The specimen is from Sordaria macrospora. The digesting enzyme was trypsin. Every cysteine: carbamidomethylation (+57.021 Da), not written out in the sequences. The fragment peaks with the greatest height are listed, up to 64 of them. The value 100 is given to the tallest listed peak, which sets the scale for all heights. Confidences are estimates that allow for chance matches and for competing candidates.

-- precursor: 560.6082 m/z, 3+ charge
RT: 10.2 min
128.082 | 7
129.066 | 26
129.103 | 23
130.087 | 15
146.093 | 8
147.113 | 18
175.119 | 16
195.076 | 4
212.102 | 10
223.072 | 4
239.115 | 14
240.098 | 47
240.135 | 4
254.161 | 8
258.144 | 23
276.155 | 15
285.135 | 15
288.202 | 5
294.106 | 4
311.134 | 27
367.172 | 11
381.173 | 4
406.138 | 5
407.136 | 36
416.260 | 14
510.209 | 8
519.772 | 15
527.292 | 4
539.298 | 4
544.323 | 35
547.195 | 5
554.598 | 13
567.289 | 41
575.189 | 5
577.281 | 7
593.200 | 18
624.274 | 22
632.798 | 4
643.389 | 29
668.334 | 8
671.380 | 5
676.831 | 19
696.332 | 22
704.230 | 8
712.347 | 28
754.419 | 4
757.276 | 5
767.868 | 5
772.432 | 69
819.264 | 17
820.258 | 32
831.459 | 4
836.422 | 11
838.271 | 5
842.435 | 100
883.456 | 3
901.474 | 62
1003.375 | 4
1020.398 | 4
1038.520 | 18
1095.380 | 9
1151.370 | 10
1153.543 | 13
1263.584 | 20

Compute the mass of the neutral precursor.
1678.803 Da = 3 × (m/z − 1.00728).

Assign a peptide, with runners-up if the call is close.
1. QQAAQDHEEVQQLR (confidence 99%)

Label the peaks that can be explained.
y6: 772.432
y7: 901.474
b2-NH3: 240.098
y4: 544.323
y5: 643.389
y12^2: 712.347
b3-NH3: 311.134
b6-H2O: 624.274
y10-H2O: 1263.584
y11^2: 676.831
y8: 1038.520
y1: 175.119
y8^2: 519.772
b2-H2O: 239.115
y3: 416.260
precursor-H2O^3: 554.598
y9: 1153.543
b9-H2O^2: 510.209
y9^2: 577.281
y13-NH3^2: 767.868
y2: 288.202
b7-H2O^2: 381.173
b9-NH3: 1020.398
y4-NH3: 527.292
y6-H2O: 754.419
y10-NH3^2: 632.798
y7-H2O: 883.456

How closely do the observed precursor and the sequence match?
Against the calculated m/z of 560.6080, the error is +0.3 ppm.

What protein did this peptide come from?
Nucleoprotein TPR/MLP1 domain-containing protein (SMACR_00642, A0A8S8ZY40), residues 592 to 605.

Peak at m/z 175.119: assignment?
m/z 175.119 represents y1, namely the last residue (R), charge 1+.